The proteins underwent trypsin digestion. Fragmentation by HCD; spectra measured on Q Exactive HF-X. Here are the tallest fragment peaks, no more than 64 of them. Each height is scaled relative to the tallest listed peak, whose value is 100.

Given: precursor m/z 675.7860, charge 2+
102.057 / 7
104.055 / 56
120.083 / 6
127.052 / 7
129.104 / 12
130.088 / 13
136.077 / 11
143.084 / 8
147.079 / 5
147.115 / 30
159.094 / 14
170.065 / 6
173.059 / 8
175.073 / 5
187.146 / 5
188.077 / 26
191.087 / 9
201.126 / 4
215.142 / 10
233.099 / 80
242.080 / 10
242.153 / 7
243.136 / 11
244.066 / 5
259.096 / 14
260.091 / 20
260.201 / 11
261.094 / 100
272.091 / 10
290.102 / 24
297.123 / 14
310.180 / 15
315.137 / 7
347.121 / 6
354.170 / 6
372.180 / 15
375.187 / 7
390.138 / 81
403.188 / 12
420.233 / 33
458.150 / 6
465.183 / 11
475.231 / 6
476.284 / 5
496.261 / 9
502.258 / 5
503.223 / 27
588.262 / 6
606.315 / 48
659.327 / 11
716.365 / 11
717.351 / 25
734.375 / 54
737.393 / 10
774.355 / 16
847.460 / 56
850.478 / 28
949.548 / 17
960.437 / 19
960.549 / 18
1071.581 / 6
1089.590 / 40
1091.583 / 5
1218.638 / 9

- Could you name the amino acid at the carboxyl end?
  Lysine (K).

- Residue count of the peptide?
  10 residues.

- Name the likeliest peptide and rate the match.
  GDSMWDYWYK
ID confidence: 99%
Next best: n/a

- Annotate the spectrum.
  M immonium = 104.055 | y1-H2O = 129.104 | y1-NH3 = 130.088 | Y immonium = 136.077 | y1 = 147.115 | W immonium = 159.094 | b2 = 173.059 | b3-H2O = 242.080 | b3 = 260.091 | y2 = 310.180 | y3 = 496.261 | y4 = 659.327 | y5 = 774.355 | y6 = 960.437
Probably co-isolated: MEELIQWC[+57.0215]IK (2+, m/z 675.34): y2 = 260.201 | b2 = 261.094 | b3 = 390.138 | y3 = 420.233 | b4 = 503.223 | y4 = 606.315 | y5 = 734.375 | y6 = 847.460 | y7 = 960.549 | y8 = 1089.590 | y9 = 1218.638